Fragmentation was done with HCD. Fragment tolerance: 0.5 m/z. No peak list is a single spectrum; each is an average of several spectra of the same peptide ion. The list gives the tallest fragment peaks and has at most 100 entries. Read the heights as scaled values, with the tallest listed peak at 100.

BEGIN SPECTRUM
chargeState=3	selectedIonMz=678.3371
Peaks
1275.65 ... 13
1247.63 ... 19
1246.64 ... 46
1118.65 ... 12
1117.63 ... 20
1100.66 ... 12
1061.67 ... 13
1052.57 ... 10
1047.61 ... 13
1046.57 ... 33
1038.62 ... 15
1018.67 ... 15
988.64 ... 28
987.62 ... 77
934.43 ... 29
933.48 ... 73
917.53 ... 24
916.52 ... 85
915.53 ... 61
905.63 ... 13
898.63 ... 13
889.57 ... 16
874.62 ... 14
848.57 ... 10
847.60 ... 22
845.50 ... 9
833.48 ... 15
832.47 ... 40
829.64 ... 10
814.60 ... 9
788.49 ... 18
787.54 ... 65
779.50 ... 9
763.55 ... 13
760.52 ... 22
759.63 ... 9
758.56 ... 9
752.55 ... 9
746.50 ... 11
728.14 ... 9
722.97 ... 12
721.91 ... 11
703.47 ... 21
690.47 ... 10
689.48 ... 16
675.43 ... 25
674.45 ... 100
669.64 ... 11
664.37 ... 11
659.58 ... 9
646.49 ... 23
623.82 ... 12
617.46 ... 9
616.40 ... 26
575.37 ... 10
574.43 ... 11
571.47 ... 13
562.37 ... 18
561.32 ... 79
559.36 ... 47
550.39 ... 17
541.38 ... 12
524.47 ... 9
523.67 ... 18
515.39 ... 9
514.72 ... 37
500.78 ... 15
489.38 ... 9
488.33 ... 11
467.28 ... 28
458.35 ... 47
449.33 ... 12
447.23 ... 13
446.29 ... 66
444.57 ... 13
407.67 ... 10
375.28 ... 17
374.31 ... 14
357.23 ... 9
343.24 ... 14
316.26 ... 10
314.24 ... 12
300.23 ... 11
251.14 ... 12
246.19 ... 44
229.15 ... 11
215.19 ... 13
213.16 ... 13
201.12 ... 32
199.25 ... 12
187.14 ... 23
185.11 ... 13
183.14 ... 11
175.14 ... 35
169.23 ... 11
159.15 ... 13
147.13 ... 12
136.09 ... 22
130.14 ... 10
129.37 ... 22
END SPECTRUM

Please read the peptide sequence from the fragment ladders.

Precursor m/z = 678.3371, charge = 3+, neutral mass = 2031.989 Da.

The y series goes from the C-terminus, and its starting value is water plus a proton (19.018):
y1 175.14: +156.12 = R
y2 246.19: +71.05 = A
y3 375.28: +129.09 = E
y4 446.29: +71.01 = A
y5 561.32: +115.03 = D
y6 674.45: +113.13 = L/I
y7 787.54: +113.09 = L/I
y8 916.52: +128.98 = E
y9 987.62: +71.10 = A
y10 1100.66: +113.04 = L/I
Whole peptide (MH+) minus the last y ion: 932.34 = a gap that this step does not resolve

b ions: N-terminus first, starting mass one proton (1.007):
b(n) 488.33: +487.32 = a gap that this step does not resolve
b(n) 616.40: +128.07 = tentatively K/Q, or A + G, order unknown
b(n) 703.47: +87.07 = S
b(n) 832.47: +129.00 = E
b(n) 933.48: +101.01 = T
b(n) 1046.57: +113.09 = L/I
b(n) 1117.63: +71.06 = A
b(n) 1246.64: +129.01 = E

Putting the steps together: [487.32 Da][128.07 Da]SETLAELLDAEAR. This is not a full sequence. I and L are not distinguished.

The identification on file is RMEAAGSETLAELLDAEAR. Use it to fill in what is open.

487.32 Da is RMEA, whose residues add up to 487.221.
128.07 Da is AG, whose residues add up to 128.059.
Total: 2031.990 Da calculated, 2031.989 Da from the precursor.

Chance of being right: 99%
Fragment assignments: 175.14 [y1] | 229.15 [y2-NH3] | 246.19 [y2] | 357.23 [y3-H2O] | 375.28 [y3] | 446.29 [y4] | 447.23 [y4 isotope] | 458.35 [b9-H2O++] | 467.28 [b9++] | 488.33 [b4] | 559.36 [b5 or b11++] | 561.32 [y5] | 562.37 [y5 isotope] | 616.40 [b6] | 617.46 [b6 isotope] | 623.82 [b12++] | 674.45 [y6] | 675.43 [y6 isotope] | 703.47 [b7] | 787.54 [y7] | 788.49 [y7 isotope] | 832.47 [b8] | 833.48 [b8 isotope] | 916.52 [y8] | 917.53 [y8 isotope] | 933.48 [b9] | 934.43 [b9 isotope] | 987.62 [y9] | 988.64 [y9 isotope] | 1046.57 [b10] | 1047.61 [b10 isotope] | 1100.66 [y10] | 1117.63 [b11] | 1118.65 [b11 isotope] | 1246.64 [b12] | 1247.63 [b12 isotope]